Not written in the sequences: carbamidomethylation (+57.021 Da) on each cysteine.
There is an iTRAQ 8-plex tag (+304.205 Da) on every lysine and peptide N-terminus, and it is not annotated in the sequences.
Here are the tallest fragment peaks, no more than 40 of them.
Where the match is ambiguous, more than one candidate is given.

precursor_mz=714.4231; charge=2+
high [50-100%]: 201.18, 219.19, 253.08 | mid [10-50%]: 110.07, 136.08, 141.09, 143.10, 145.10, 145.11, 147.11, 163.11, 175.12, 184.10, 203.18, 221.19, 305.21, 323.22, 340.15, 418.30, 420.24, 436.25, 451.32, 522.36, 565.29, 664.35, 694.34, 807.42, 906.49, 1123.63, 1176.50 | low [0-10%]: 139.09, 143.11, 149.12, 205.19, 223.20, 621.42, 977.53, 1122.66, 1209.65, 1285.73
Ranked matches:
1) MEEIVAK | confident, 99%
Chemical formula: C49[13C]14H110N14[15N]2O18S | Source protein: Putative microtubule-associated protein futsch (C7M84_015400, A0A3R7SM39) | Residues: 1157-1163 | Organism: Penaeus vannamei | Observed mass: 1426.832 Da
Fragment ions:
y1 451.32
y2 522.36
y3 621.42
b1 436.25
b2 565.29
b3 694.34
b4 807.42
b5 906.49
b6 977.53
whole tag 305.21

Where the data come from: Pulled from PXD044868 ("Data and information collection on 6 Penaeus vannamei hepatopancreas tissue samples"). The material is from Penaeus vannamei. The sample: material: hepatopancreas; treatment: white spot syndrome virus infection; time: 12 h post infection. The digesting enzyme was trypsin. The experiment used Q Exactive HF as its mass spectrometer.